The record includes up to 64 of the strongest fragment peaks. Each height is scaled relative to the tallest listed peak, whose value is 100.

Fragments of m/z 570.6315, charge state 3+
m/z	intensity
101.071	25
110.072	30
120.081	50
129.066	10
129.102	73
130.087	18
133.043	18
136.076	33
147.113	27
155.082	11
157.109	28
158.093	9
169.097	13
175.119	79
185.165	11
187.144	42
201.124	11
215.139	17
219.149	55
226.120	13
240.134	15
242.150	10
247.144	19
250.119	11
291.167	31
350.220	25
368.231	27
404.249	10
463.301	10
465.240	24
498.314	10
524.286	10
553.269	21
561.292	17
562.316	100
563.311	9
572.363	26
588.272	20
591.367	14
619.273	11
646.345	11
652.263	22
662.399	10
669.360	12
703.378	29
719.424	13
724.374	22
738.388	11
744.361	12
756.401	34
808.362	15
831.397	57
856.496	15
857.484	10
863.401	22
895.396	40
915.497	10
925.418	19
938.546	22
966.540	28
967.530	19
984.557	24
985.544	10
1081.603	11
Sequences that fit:
#1 IVHIQAGQC[Carbamidomethyl]GNQIGSK | near certain, 99%
Modifications: carbamidomethylation on C9
Chemical formula: C71H120N24O23S
Theoretical neutral mass: 1708.8679 Da
Error: +2.8 ppm
Matched intensity: 26%
Bond coverage: 11 of 15
Observed mass: 1708.873 Da
Peptide ends: one end was not made by the enzyme
Assigned peaks: 101.07: imm. Q | 110.07: imm. H | 129.10: y1-H2O | 130.09: y1-NH3 | 133.04: imm. C(cam) | 147.11: y1 | 185.17: a2 | 291.17: y3 | 350.22: b3 | 404.25: y4 | 463.30: b4 | 591.37: b5 | 646.35: y6 | 662.40: b6 | 703.38: y7 | 719.42: b7 | 863.40: y8

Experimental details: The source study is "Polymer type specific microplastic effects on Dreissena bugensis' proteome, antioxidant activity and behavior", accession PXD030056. Sample source (organism): Dreissena rostriformis bugensis. Sample conditions: material: digestive gland. The peptides result from digestion with trypsin. Tandem mass spectra were obtained on Q Exactive HF-X.